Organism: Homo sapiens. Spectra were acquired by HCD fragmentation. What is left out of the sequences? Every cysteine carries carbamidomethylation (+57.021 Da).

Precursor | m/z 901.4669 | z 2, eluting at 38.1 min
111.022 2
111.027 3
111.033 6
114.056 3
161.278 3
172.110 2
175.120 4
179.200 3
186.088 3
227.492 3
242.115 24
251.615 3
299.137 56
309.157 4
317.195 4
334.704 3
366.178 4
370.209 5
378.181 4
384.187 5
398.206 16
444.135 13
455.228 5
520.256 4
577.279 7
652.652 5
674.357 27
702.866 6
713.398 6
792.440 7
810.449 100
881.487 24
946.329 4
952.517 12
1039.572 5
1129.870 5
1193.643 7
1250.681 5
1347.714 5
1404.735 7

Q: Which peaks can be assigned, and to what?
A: 114.056: b1+, 175.120: y1+, 186.088: QG internal, 242.115: b2+, 299.137: b3+, 309.157: GPGP internal, 317.195: y3+, 370.209: a4+, 384.187: PGSAA internal, 398.206: b4+, 455.228: b5+, 674.357: y15++, 702.866: y16++, 713.398: y7+, 792.440: y8-H2O+, 810.449: y8+, 881.487: y9+, 952.517: y10+, 1039.572: y11+, 1193.643: y13+, 1347.714: y15+, 1404.735: y16+

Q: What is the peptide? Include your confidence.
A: [+42.0106]-AQGVGPGPGSAAPPGLEAAR
How sure: 99%

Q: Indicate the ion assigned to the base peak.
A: That's y8+ at m/z 810.449, in other words the last 8 residues (PPGLEAAR), charge 1+.

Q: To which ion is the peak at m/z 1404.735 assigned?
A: m/z 1404.735 represents y16+, namely the last 16 residues (GPGPGSAAPPGLEAAR), charge 1+.

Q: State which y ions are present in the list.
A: y1, y3, y7, y8, y9, y10, y11, y13, y15 and y16.

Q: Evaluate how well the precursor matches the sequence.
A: theoretical_mz=901.4632; error=+4.1 ppm.